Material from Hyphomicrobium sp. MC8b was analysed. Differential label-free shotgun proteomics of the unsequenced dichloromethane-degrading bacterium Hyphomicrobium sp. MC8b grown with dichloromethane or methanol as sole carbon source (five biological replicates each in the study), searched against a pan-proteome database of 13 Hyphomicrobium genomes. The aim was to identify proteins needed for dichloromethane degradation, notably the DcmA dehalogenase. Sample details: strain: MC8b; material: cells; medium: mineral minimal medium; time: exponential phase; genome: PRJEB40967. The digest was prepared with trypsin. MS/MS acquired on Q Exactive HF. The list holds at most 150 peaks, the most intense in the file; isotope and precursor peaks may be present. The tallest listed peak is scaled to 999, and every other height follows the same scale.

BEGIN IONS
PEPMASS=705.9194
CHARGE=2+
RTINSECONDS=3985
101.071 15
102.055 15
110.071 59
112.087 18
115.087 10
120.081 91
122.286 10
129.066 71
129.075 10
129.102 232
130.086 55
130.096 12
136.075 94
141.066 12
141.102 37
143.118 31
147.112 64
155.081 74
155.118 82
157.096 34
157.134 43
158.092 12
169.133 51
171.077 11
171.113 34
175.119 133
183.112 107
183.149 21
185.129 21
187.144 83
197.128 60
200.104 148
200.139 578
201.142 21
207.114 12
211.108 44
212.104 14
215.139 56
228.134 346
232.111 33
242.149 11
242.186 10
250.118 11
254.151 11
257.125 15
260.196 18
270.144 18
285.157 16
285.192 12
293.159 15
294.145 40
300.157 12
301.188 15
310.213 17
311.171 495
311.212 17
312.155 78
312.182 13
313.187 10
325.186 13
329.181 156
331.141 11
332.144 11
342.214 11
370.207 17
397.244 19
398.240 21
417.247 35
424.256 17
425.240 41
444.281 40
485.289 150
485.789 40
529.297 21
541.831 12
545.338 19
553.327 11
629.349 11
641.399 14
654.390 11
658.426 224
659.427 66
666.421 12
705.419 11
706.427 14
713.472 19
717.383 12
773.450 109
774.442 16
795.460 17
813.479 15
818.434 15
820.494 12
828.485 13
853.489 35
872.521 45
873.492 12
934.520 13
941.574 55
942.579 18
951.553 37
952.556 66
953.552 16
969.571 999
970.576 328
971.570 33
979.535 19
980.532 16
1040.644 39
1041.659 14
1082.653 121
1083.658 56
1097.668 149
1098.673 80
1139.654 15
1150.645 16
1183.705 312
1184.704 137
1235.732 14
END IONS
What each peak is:
102.055: imm E
112.087: imm R-NH3
158.092: y1-NH3
169.133: internal-PV-CO
175.119: y1
187.144: internal-IT-CO
197.128: internal-PV
200.139: a2
201.142: a2 isotope
211.108: b2-NH3
215.139: internal-IT
228.134: b2
242.186: internal-LK
301.188: a3
310.213: internal-LPV
311.171: b3-H2O
312.155: b3-NH3
329.181: b3
417.247: y3
424.256: b4-H2O
425.240: b4-NH3
485.289: y8 2+
485.789: y8 2+ isotope
541.831: y9 2+
545.338: y4
641.399: y5-NH3
658.426: y5
659.427: y5 isotope
666.421: internal-PVDLKL
773.450: y6
872.521: y7
951.553: y8-H2O
969.571: y8
970.576: y8 isotope
1082.653: y9
1083.658: y9 isotope
1183.705: y10
1184.704: y10 isotope
Top candidate: NITLPVDLKLER (0.65) / NLTLPVDLKLER (0.30)